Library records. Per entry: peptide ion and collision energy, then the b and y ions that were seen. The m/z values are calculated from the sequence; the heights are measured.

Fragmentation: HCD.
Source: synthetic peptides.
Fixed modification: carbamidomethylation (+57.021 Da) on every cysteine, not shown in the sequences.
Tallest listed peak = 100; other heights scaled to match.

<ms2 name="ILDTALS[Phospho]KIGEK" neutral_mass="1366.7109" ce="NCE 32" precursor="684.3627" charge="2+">
<mz>227.18 342.20 1141.55 627.82 147.11 333.18 571.28 513.77 514.29 446.26 574.36 741.35 443.25 925.48 276.16 854.44 1035.55 1221.61</mz>
<abundance>100.0 62.0 57.0 54.0 53.0 53.0 40.0 31.0 30.0 24.0 21.0 21.0 19.0 19.0 12.0 11.0 11.0 9.0</abundance>
<ann>"b2" "b3" "y10" "y11++" "y1" "y3" "y10++" "y9++" "b5" "y4" "y5" "y6" "b4" "y8" "y2" "y7" "b9" "b11"</ann>
</ms2>

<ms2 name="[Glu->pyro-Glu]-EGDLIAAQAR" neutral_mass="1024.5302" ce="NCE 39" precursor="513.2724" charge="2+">
<mz>516.29 445.25 629.37 175.12 397.17 284.09 374.21 246.16 169.06 510.26</mz>
<abundance>100.0 25.0 22.0 12.0 11.0 10.0 7.0 5.0 2.0 2.0</abundance>
<ann>"y5" "y4" "y6" "y1" "b4" "b3" "y3" "y2" "b2" "b5"</ann>
</ms2>

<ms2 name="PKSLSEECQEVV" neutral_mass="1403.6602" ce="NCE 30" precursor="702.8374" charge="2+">
<mz>594.76 1188.52 644.30 217.15 530.24 226.15 1059.48 771.39 931.42 642.35 426.27 118.09 466.21 513.30 313.19 386.20 1287.59 346.20</mz>
<abundance>100.0 54.0 32.0 24.0 22.0 18.0 18.0 17.0 13.0 12.0 10.0 8.0 7.0 6.0 5.0 5.0 4.0 2.0</abundance>
<ann>"b10++" "b10" "b11++" "y2" "b9++" "b2" "b9" "b7" "b8" "b6" "b4" "y1" "b8++" "b5" "b3" "b7++" "b11" "y3"</ann>
</ms2>

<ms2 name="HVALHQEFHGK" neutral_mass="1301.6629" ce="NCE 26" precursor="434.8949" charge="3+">
<mz>421.26 583.31 237.13 533.78 204.13 279.66 441.71 745.36 617.30 343.69 558.31 408.21 308.17 488.26 550.28 341.19 147.11 578.79 962.48 373.19 481.75 498.26 815.42 882.42 686.37 995.51</mz>
<abundance>100.0 85.1 73.1 70.2 67.2 59.7 56.7 55.2 47.8 46.3 46.3 37.3 28.4 28.4 25.4 22.4 20.9 19.4 19.4 14.9 13.4 11.9 7.5 7.5 4.5 1.5</abundance>
<ann>"b4" "y10++" "b2" "y9++" "y2" "b5++" "y7++" "y6" "y5" "b6++" "b5" "b7++" "b3" "y4" "b9++" "y3" "y1" "b10++" "b8" "y6++" "b8++" "y8++" "b7" "y7" "b6" "y8"</ann>
</ms2>

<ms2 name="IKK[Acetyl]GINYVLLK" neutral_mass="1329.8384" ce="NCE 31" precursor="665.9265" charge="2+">
<mz>1089.67 609.38 147.11 919.56 260.20 958.57 412.29 242.19 1071.66 373.28 545.34 749.46 479.79 859.50 472.35 469.31 1184.74 430.26</mz>
<abundance>100.0 93.0 67.0 65.0 62.0 41.0 39.0 37.0 36.0 24.0 19.0 16.0 14.0 9.0 8.0 5.0 5.0 4.0</abundance>
<ann>"y9" "y10++" "y1" "y8" "y2" "b8" "b3" "b2" "b9" "y3" "y9++" "y6" "b8++" "b7" "y4" "b4" "b10" "b7++"</ann>
</ms2>

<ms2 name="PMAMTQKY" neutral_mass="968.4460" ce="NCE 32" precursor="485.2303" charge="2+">
<mz>300.14 741.36 229.10 872.40 310.18 182.08 539.28 670.32 431.18 532.23 660.28 438.23</mz>
<abundance>100.0 95.0 85.0 82.0 68.0 56.0 36.0 26.0 24.0 17.0 17.0 14.0</abundance>
<ann>"b3" "y6" "b2" "y7" "y2" "y1" "y4" "y5" "b4" "b5" "b6" "y3"</ann>
</ms2>

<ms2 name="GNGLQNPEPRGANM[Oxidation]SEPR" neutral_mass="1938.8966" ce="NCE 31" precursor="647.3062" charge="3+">
<mz>678.82 735.84 799.87 565.77 272.17 229.09 884.92 172.07 856.41 630.29 342.18 470.24 584.28 877.38</mz>
<abundance>100.0 53.0 49.0 34.0 24.0 19.0 17.0 11.0 7.0 6.0 5.0 2.0 2.0 1.0</abundance>
<ann>"y12++" "y13++" "y14++" "y10++" "y2" "b3" "y16++" "b2" "y15++" "y11++" "b4" "b5" "b6" "y8"</ann>
</ms2>

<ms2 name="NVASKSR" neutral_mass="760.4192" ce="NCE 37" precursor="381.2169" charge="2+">
<mz>548.32 477.28 175.12 262.15 214.12 274.66 390.25 239.14 285.16 647.38</mz>
<abundance>100.0 39.0 25.0 13.0 12.0 9.0 8.0 5.0 4.0 4.0</abundance>
<ann>"y5" "y4" "y1" "y2" "b2" "y5++" "y3" "y4++" "b3" "y6"</ann>
</ms2>

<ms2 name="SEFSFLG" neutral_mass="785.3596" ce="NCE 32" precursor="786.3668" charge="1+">
<mz>217.08 364.15 451.18 189.12 598.25 336.19 711.33</mz>
<abundance>100.0 69.0 30.0 19.0 9.0 4.0 3.0</abundance>
<ann>"b2" "b3" "b4" "y2" "b5" "y3" "b6"</ann>
</ms2>

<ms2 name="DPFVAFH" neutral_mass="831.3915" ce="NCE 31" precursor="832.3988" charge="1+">
<mz>156.08 360.16 530.26 303.15 374.18 459.22 717.37 473.25 677.33 213.09 620.32</mz>
<abundance>100.0 96.0 86.0 71.0 63.0 51.0 46.0 27.0 26.0 16.0 8.0</abundance>
<ann>"y1" "b3" "b5" "y2" "y3" "b4" "y6" "y4" "b6" "b2" "y5"</ann>
</ms2>